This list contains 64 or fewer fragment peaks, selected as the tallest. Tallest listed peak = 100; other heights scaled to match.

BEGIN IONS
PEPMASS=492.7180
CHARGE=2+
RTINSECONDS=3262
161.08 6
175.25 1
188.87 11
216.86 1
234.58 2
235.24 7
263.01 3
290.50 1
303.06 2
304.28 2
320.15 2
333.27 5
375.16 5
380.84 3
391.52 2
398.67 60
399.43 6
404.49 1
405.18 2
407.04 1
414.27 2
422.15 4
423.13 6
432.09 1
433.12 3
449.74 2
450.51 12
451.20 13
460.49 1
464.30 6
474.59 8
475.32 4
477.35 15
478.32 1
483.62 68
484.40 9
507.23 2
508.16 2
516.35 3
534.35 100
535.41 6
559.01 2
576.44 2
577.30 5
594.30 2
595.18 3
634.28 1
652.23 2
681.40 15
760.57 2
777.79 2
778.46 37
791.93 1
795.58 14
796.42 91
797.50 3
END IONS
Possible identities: {"GMN[Deamidated]FGSGGTR": "98%"}
Modified residues: deamidation on N3; Molecular formula: C39H61N13O15S; Monoisotopic mass: 983.4131 Da; Share of listed intensity explained: 72%; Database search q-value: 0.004; Protein match: Uncharacterized protein (TNCV_844401, A0A8X7BKM8); Precursor neutral mass: 983.421 Da
Assigned peaks: 161.08 a2 | 304.28 b3 | 333.27 y3 | 398.67 y8^2 | 423.13 a4 | 433.12 b4-H2O | 451.20 b4 | 464.30 y9^2 | 477.35 y5 | 478.32 y5 13C | 483.62 prec-H2O^2 | 508.16 b5 | 516.35 y6-H2O | 534.35 y6 | 535.41 y6 13C | 577.30 b6-H2O | 595.18 b6 | 681.40 y7 | 796.42 y8 | 797.50 y8 13C

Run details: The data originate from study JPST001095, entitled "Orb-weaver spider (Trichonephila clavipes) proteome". The analysed material came from Trichonephila clavipes. The sample: material: dragline silk. Digest: trypsin. Spectra from LTQ Orbitrap. Fragment masses are of low resolution, good to about 0.5 m/z.